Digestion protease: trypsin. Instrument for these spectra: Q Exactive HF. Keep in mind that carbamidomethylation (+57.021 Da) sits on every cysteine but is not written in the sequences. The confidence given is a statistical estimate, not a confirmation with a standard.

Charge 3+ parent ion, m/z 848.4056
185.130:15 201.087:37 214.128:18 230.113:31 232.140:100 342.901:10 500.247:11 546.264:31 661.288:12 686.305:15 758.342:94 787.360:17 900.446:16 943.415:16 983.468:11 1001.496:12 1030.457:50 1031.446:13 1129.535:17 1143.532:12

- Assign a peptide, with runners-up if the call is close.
  RDEVGETLTQAEALSNAPDQADGR
ID confidence: 0.99
Close rivals: nothing close

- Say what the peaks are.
  y2 (232.140); y7 (758.342); y10 (1030.457); AE internal (201.087); TQ internal (230.113); y5 (546.264); y2-H2O (214.128); b7 (787.360); b10 (1129.535); y9 (943.415); b8 (900.446); AL internal (185.130); b6 (686.305); y6 (661.288); y11 (1143.532); b9 (1001.496); b9-H2O (983.468); b4 (500.247)